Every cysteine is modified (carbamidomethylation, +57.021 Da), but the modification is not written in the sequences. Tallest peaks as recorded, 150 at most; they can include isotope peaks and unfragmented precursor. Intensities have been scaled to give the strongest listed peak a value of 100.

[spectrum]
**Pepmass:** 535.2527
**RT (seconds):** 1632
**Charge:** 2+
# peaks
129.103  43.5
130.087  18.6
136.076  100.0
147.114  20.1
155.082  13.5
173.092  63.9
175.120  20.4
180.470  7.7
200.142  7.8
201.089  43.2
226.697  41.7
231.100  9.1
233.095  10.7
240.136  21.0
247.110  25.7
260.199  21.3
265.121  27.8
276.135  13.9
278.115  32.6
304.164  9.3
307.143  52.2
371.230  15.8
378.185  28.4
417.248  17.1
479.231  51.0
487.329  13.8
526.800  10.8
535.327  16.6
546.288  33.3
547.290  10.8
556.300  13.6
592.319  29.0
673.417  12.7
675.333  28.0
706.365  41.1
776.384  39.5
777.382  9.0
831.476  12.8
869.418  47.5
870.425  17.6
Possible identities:
1) AEYNLTACK [99%]
Mods: only the fixed ones | Bonds covered: 7 of 8 | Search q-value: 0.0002 | Species: Homo sapiens | Precursor neutral mass: 1068.491 Da
Ions assigned:
- 136.076: immonium Y
- 173.092: a2
- 307.143: y2
- 479.231: y4
- 869.418: y7
- 129.103: y1-H2O
- 201.089: b2
- 706.365: y6
- 278.115: int. YN
- 592.319: y5
- 378.185: y3
- 147.114: y1
- 130.087: y1-NH3
- 870.425: y7+i

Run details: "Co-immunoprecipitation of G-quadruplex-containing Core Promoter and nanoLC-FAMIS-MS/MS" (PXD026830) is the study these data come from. The sample was sourced from Homo sapiens. Digestion of the proteins employed trypsin. Measured on Orbitrap Exploris 480 (HCD).